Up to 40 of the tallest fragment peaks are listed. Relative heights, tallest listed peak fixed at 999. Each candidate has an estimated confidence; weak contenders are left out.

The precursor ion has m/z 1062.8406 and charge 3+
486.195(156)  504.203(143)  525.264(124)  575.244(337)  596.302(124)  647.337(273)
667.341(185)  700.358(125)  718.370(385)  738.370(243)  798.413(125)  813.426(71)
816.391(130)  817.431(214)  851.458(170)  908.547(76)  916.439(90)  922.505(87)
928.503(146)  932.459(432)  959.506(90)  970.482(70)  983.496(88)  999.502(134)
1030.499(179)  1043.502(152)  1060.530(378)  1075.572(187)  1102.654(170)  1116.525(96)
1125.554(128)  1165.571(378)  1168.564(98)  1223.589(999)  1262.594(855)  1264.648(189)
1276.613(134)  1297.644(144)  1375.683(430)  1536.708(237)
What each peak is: y6 = 647.337 | y7 = 718.370 | y8 = 817.431 | y9 = 932.459 | y10 = 1060.530 | y11 = 1223.589 | b5 = 504.203 | b6 = 575.244 | b12 = 1262.594 | b13 = 1375.683 | y7-H2O = 700.358 | y10-NH3 = 1043.502 | y22-H2O²⁺ = 1297.644 | b5-H2O = 486.195
Rank 1: (pyro)-QAYSAAYKPALDIC(cam)WEIYQDVASGNEIK [90%]
PTMs: cyclisation to pyroglutamate on the N-terminus and carbamidomethylation on C14
Intensity explained: 57%
Backbone bonds with an ion: 10 of 27
From protein: Acetohydroxy-acid reductoisomerase (PPAR00522_LOCUS1196, A0A7S0UNF4)
Observed mass: 3185.500 Da

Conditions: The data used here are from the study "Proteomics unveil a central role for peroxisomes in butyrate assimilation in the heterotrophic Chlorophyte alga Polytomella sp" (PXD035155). Taxon: Polytomella sp. SAG 198.80. Conditions of this sample: strain: SAG 198.80; material: cells; medium: HBP medium with butyrate (1 gC/L); time: exponential growth phase. The protease used was trypsin. MS used: Q Exactive HF.